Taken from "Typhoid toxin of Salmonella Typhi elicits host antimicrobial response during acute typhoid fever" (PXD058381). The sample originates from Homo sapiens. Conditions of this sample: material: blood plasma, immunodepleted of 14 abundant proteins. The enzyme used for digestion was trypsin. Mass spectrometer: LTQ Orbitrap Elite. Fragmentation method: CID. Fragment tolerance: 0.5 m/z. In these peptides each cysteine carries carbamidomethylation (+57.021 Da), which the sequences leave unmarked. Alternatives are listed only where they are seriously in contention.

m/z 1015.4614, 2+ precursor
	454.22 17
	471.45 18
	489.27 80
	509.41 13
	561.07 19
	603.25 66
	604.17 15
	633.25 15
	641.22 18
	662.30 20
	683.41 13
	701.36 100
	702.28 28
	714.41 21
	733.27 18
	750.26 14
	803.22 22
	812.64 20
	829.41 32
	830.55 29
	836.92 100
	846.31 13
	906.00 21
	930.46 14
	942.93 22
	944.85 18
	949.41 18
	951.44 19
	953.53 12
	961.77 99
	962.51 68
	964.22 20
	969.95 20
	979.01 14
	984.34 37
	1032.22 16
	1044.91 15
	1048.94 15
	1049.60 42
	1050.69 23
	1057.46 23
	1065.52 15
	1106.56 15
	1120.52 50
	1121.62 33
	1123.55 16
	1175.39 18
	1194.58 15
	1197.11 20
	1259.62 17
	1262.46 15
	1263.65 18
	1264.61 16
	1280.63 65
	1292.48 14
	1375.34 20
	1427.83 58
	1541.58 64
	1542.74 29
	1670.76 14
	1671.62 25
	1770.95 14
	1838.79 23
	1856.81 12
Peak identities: 489.27 is y4; 701.36 is y6; 829.41 is y7; 1049.60 is y9; 1120.52 is y10; 561.07 is y10(2+); 1280.63 is y11; 1427.83 is y12; 714.41 is y12(2+); 836.92 is y14(2+); 944.85 is y16(2+); 603.25 is b5; 750.26 is b6; 1541.58 is b13; 1670.76 is b14; 683.41 is y6-H2O; 454.22 is b4-H2O; 733.27 is b6-NH3; 1838.79 is b16-NH3; 702.28 is y6 iso1; 1050.69 is y9 iso1; 1121.62 is y10 iso1; 1542.74 is b13 iso1
Sequences that fit:
  [+27.9949]-ITDNMFCAGYKPDEGKR [90%]
Modified residues: formylation on the N-terminus
Elemental formula: C86H132N24O29S2
Calculated monoisotopic mass: 2028.9033 Da
Precursor error: +2.4 ppm
Explained intensity: 52%
Bond coverage: 10 of 16
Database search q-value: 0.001
Protein match: Prothrombin (F2, P00734)
Location: 544-560
Organism: Homo sapiens
Residues whose order the peaks leave open: T2-D3, N4-M5, G9-Y10, P12-D13, G15-R17